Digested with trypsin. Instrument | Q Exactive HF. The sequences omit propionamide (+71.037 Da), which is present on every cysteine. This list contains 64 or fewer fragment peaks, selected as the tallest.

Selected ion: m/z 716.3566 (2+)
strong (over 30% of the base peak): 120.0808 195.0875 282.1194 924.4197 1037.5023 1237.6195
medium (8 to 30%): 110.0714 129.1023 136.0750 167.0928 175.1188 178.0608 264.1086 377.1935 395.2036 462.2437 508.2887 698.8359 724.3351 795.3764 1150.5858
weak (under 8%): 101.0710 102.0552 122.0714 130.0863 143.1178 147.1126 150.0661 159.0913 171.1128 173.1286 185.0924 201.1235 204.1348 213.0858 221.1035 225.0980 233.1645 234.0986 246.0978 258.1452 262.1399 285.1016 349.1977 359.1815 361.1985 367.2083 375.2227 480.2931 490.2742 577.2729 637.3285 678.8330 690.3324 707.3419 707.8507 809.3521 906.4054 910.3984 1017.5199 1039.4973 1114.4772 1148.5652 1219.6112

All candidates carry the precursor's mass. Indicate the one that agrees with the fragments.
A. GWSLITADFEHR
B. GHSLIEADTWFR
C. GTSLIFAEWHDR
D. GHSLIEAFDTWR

D - GHSLIEAFDTWR.

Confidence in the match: confident, 99%
Ions assigned: 102.06 is imm E, 110.07 is imm H, 120.08 is imm F, 159.09 is imm W, 167.09 is a2, 173.13 is SL-CO internal, 175.12 is y1, 195.09 is b2, 201.12 is SL internal, 225.10 is HS internal, 264.11 is b3-H2O, 282.12 is b3, 361.20 is y2, 367.21 is a4, 377.19 is b4-H2O, 395.20 is b4, 462.24 is y3, 480.29 is a5, 490.27 is b5-H2O, 508.29 is b5, 577.27 is y4, 637.33 is b6, 678.83 is y11-H2O²⁺, 707.34 is parent-H2O²⁺, 724.34 is y5, 795.38 is y6, 906.41 is y7-H2O, 924.42 is y7, 1037.50 is y8, 1150.59 is y9, 1219.61 is y10-H2O, 1237.62 is y10